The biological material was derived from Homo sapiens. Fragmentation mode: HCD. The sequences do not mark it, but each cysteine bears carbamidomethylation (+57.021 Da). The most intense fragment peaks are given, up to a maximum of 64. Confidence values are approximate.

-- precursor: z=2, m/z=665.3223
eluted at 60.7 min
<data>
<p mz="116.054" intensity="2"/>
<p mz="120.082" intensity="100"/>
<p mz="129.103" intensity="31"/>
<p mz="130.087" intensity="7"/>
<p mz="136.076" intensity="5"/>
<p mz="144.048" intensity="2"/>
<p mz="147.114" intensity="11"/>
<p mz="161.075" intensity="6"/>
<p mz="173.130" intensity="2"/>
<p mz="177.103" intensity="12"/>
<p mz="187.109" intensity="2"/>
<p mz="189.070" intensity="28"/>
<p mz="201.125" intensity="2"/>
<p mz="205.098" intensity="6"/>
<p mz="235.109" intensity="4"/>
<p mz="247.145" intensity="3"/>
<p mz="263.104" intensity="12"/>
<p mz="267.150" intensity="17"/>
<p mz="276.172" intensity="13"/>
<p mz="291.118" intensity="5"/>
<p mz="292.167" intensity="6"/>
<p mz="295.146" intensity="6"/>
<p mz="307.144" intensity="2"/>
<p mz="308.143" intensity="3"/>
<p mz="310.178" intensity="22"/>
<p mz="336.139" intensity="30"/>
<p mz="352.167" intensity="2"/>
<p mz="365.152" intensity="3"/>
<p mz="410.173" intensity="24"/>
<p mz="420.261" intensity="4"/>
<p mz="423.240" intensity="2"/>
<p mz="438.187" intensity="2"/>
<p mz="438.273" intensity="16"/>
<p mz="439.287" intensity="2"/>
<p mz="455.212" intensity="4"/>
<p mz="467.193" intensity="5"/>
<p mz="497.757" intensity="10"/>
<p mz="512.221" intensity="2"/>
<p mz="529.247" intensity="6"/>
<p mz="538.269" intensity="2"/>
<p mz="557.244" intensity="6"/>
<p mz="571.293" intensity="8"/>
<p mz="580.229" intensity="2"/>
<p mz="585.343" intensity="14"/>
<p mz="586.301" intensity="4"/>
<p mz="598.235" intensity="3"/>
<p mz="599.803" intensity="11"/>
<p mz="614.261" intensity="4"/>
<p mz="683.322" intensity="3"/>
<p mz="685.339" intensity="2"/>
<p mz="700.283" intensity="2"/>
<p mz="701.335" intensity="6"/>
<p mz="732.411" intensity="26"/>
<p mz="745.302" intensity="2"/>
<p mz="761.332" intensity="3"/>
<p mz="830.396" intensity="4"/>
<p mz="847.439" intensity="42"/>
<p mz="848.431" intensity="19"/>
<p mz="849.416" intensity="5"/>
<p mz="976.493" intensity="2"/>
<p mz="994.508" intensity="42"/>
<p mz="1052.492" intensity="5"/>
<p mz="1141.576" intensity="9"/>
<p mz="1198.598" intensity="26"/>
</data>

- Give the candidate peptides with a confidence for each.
    MGFFDFFKYK | 0.99

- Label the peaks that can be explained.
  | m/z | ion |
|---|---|
| 120.082 | imm(F) |
| 129.103 | y1-H2O |
| 130.087 | y1-NH3 |
| 136.076 | imm(Y) |
| 147.114 | y1 |
| 161.075 | a2 |
| 177.103 | internal-GF-CO |
| 189.070 | b2 |
| 205.098 | internal-GF |
| 235.109 | internal-FD-CO |
| 263.104 | internal-FD |
| 267.150 | internal-FF-CO |
| 276.172 | internal-FK |
| 292.167 | y2-H2O |
| 295.146 | internal-FF |
| 308.143 | a3 |
| 310.178 | y2 |
| 336.139 | b3 |
| 352.167 | internal-GFF |
| 410.173 | internal-FFD |
| 420.261 | y3-H2O |
| 423.240 | internal-FFK |
| 438.273 | y3 |
| 467.193 | internal-GFFD |
| 497.757 | y7(2+) |
| 538.269 | internal-DFFK |
| 557.244 | internal-FFDF |
| 571.293 | y8(2+) |
| 580.229 | b5-H2O |
| 585.343 | y4 |
| 586.301 | internal-FFKY |
| 598.235 | b5 |
| 599.803 | y9(2+) |
| 732.411 | y5 |
| 745.302 | b6 |
| 847.439 | y6 |
| 976.493 | y7-H2O |
| 994.508 | y7 |
| 1141.576 | y8 |
| 1198.598 | y9 |

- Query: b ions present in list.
  b2, b3, b5 and b6.

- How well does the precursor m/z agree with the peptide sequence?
  The error is +2.8 ppm relative to the theoretical m/z of 665.3205.

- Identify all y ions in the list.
  y1, y2, y3, y4, y5, y6, y7, y8 and y9.

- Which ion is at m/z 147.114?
  m/z 147.114, ion y1, the last residue (K), charge 1+.